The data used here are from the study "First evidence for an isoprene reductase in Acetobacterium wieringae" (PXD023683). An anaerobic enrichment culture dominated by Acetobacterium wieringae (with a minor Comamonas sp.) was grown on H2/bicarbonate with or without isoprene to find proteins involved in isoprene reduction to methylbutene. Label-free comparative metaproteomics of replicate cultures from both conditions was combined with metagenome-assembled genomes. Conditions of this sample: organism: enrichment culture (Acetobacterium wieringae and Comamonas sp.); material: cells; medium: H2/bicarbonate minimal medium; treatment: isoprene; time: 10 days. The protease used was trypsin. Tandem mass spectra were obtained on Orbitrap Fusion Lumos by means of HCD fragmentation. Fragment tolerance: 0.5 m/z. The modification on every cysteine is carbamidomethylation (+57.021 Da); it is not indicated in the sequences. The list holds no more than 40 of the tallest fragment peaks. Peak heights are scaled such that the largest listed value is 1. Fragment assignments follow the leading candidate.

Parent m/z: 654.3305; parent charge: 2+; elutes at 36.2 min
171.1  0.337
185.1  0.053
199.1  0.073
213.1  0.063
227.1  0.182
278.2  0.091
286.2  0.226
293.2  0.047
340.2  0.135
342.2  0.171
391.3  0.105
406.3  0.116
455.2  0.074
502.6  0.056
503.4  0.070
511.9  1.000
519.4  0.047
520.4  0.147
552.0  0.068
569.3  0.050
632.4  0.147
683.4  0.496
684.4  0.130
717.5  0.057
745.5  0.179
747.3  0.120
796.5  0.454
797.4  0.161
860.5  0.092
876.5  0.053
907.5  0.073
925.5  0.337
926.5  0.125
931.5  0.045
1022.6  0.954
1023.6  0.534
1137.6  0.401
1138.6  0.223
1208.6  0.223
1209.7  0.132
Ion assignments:
171.1 b2+
278.2 y2+
286.2 b3+
342.2 y5++
391.3 y3+
511.9 y8++
520.4 y4+
569.3 y9++
683.4 y5+
684.4 y5+ M+1
796.5 y6+
797.4 y6+ M+1
907.5 y7-H2O+
925.5 y7+
926.5 y7+ M+1
1022.6 y8+
1023.6 y8+ M+1
1137.6 y9+
1138.6 y9+ M+1
1208.6 y10+
1209.7 y10+ M+1
ID: VADPEIYELMK (near certain)
Chemical formula: C59H94N12O19S
Precursor error: -1.1 ppm
Matched intensity: 79%
Backbone bonds with an ion: 9 of 10
Order taken from the database: M10-K11